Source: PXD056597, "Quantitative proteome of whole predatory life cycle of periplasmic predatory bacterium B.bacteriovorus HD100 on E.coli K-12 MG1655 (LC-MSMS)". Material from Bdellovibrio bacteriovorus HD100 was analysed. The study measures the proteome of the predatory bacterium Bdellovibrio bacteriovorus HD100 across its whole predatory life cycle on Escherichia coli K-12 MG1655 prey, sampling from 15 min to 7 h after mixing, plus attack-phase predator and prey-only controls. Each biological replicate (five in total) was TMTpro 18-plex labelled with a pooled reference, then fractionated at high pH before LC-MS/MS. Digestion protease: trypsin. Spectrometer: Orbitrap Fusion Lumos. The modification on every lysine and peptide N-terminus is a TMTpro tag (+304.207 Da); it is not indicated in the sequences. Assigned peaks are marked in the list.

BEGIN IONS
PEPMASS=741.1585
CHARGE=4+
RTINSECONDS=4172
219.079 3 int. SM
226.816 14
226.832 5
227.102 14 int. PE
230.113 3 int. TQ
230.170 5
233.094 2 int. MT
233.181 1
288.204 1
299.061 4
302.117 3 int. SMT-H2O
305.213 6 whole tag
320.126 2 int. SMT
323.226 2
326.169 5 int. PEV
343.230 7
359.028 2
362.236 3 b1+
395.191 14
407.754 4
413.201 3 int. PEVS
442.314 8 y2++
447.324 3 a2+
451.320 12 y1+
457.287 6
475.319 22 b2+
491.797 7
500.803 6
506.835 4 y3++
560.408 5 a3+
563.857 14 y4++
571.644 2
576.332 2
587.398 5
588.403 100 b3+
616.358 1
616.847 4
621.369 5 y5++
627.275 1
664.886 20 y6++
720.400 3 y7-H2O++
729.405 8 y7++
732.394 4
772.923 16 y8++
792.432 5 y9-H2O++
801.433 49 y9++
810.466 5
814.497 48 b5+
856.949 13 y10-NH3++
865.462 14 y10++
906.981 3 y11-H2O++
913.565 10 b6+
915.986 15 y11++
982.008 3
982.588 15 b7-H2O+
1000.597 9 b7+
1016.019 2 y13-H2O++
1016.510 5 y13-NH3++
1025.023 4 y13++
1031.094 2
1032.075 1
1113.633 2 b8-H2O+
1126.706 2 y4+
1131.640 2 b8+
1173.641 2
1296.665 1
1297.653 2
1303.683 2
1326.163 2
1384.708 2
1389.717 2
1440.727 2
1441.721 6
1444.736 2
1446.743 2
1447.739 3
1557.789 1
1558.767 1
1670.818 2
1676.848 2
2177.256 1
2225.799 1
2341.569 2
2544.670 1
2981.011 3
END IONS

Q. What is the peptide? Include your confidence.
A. GLLPEVSMTQGSESDNEKK
Assignment confidence: 0.99